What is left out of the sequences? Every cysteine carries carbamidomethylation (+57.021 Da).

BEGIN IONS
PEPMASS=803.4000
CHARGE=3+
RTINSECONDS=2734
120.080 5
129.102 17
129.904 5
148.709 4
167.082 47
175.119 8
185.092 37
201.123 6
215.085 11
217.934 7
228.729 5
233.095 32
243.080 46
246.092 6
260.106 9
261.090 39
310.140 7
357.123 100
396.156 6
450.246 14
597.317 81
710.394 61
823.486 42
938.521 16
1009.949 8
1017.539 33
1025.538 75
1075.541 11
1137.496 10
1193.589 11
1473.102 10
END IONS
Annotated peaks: [(175.119, "y(1) +R"), (450.246, "y(3) +FQ"), (597.317, "y(4) +F"), (710.394, "y(5) +I"), (823.486, "y(6) +I"), (938.521, "y(7) +D"), (1025.538, "y(8) +S"), (1017.539, "y(17)++"), (261.090, "b(2) +EM"), (243.080, "b(2)-H2O"), (357.123, "b(3)-H2O"), (1137.496, "b(10)-NH3"), (233.095, "a(2)"), (246.092, "internal-MN"), (310.140, "internal-PPD"), (120.080, "immonium F")]
Interpretation: EMNPPDNIKDTKSDIIFFQR
Confidence: good, 90%
Intensity explained: 75% | Cleavages seen: 9 of 19 | Source protein: Interleukin-18 (IL18, Q14116) | Position in protein: 121-140 | Order not shown by the fragments: E1-M2, P4-K12, F18-Q19

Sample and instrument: The sample analysed here came from Homo sapiens. Proteins were subjected to digestion with trypsin. Ions fragmented via HCD.